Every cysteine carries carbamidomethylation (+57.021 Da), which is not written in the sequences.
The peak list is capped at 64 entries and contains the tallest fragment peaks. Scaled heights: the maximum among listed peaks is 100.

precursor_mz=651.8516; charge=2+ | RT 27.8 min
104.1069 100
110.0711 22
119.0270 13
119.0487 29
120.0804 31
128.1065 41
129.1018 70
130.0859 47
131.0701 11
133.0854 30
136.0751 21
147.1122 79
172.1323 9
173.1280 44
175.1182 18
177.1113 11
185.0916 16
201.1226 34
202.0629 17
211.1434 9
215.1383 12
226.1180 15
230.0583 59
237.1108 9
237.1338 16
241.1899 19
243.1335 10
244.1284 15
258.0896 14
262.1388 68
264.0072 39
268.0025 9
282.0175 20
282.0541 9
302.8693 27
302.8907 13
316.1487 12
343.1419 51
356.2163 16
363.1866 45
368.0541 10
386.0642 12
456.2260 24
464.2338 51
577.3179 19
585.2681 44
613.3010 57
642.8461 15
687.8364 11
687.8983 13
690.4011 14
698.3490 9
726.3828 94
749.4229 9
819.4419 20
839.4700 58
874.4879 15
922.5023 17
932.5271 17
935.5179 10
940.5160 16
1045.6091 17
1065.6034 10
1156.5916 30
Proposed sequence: unidentified
Observed mass: 1301.689 Da

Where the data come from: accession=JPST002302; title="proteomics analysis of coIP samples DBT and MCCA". In terms of species, the sample is from Mus musculus. The sample: treatment: anti-MCCA antibody pull-down. Protein cleavage by trypsin. The instrument was Q Exactive, and the fragmentation method was HCD.